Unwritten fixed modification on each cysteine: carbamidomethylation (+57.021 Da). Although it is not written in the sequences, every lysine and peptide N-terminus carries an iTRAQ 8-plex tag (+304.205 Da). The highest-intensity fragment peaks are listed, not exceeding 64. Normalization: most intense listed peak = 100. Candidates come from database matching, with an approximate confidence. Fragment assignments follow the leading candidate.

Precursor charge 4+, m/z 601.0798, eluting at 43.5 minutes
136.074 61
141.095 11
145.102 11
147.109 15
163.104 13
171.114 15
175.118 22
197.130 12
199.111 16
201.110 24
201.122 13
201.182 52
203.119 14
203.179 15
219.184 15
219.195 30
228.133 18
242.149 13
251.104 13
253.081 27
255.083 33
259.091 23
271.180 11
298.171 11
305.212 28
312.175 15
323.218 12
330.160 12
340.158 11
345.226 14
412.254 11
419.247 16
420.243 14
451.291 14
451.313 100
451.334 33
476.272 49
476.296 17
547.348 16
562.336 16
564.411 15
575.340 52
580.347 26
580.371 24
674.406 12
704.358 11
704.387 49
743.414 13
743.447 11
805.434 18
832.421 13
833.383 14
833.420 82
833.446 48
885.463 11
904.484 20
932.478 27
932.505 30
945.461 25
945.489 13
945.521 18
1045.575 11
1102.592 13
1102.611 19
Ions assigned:
- y1+, 451.313
- y2+, 580.371
- y3+, 743.414
- y5+, 945.489
- b1+, 419.247
- b2+, 476.272
- b3+, 575.340
- b4+, 704.387
- b5+, 833.420
- b6+, 932.505
- b7+, 1045.575
- b8+, 1102.611
- y2-H2O+, 562.336
- a3+, 547.348
- a5+, 805.434
- internal-GLG, 228.133
- internal-LGA, 242.149
- imm Y, 136.074
- intact tag, 305.212
Likeliest peptide: NGVEEVLGLGALSDYEK
Confidence: very strong
PTMs: only the fixed ones
Elemental formula: C92[13C]14H173N25[15N]2O35
Mass error: -4.0 ppm
Matched intensity: 44%

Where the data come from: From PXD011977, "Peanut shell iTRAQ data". The sample was prepared from Arachis hypogaea. Conditions of this sample: run type: fraction series; material: shell; extract: high-pH reversed-phase peptide fraction; itraq channels: mixed treatment conditions. Digest: trypsin. Mass spectrometer used: TripleTOF 5600.